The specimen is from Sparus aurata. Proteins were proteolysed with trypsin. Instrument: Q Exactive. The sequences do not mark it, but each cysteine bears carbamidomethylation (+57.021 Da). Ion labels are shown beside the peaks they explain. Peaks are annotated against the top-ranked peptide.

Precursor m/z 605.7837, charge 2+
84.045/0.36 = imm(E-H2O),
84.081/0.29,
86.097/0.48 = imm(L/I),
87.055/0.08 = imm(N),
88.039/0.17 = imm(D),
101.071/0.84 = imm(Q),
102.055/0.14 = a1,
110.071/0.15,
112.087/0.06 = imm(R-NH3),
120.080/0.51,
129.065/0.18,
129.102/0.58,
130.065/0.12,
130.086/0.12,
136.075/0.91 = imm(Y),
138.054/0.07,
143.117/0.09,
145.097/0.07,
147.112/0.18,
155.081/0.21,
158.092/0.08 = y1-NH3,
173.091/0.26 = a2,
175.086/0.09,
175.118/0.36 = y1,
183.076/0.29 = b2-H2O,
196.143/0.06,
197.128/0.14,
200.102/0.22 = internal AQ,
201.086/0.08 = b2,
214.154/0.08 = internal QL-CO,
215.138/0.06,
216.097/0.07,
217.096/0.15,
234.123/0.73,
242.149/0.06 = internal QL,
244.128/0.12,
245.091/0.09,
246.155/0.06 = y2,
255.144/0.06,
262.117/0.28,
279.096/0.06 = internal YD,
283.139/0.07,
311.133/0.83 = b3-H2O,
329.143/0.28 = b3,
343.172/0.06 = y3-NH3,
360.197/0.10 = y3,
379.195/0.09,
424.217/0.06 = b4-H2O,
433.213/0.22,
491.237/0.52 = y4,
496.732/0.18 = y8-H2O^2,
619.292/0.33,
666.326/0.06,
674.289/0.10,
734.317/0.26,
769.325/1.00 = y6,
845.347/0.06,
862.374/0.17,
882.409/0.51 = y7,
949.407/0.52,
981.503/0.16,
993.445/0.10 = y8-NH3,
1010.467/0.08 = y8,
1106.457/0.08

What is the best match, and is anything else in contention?
EAQLYDMNAR (90%)
Probably co-isolated: NFSQDWSNGR, charge 2, m/z 605.76; its peaks: b2 262.12, y4 433.21, y5 619.29, y6 734.32, y7 862.37, y8 949.41